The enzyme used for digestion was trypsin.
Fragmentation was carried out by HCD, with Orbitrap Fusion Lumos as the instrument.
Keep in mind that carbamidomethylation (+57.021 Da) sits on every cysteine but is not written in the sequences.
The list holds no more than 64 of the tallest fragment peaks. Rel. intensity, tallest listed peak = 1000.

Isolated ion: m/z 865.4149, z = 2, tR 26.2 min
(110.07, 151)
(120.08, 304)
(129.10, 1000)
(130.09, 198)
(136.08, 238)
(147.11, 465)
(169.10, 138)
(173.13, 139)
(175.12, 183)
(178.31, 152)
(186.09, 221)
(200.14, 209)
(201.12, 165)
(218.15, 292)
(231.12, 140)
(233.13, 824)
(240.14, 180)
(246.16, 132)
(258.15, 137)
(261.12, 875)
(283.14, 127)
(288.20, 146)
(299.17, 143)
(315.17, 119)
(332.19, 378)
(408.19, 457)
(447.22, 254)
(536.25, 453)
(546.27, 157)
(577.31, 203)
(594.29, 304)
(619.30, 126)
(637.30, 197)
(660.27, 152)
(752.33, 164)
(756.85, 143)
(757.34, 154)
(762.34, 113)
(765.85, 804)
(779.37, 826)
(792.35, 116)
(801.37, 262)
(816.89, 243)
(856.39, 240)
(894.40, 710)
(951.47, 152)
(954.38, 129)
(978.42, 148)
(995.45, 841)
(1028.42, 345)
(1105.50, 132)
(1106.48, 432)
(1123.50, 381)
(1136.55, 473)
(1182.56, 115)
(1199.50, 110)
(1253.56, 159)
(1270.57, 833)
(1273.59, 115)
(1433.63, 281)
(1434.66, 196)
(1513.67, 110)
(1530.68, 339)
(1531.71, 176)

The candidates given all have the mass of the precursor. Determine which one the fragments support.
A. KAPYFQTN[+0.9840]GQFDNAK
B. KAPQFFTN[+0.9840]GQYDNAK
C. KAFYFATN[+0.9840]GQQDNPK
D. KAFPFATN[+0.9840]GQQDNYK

Answer: A (KAPYFQTN[+0.9840]GQFDNAK). Count the b and y ions that match: 18 for A, 11 for B, 6 for C and 6 for D.

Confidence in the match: 0.99
Peak assignments:
immonium F: 120.08
y1-H2O: 129.10
y1-NH3: 130.09
immonium Y: 136.08
y1: 147.11
internal AP: 169.10
internal GQ: 186.09
b2: 200.14
y2-NH3: 201.12
y2: 218.15
internal PY-CO: 233.13
internal PY: 261.12
y3-NH3: 315.17
y3: 332.19
internal PYF: 408.19
y4: 447.22
internal PYFQ: 536.25
y5: 594.29
internal PYFQT: 637.30
internal PYFQTN[+0.9840]: 752.33
b13++: 756.85
y13-NH3++: 757.34
y7-NH3: 762.34
y13++: 765.85
y7: 779.37
y14++: 801.37
y8: 894.40
b8: 951.47
y9-NH3: 978.42
y9: 995.45
y10-H2O: 1105.50
y10-NH3: 1106.48
y10: 1123.50
b10: 1136.55
y11-NH3: 1253.56
y11: 1270.57
y12: 1433.63
y13-NH3: 1513.67
y13: 1530.68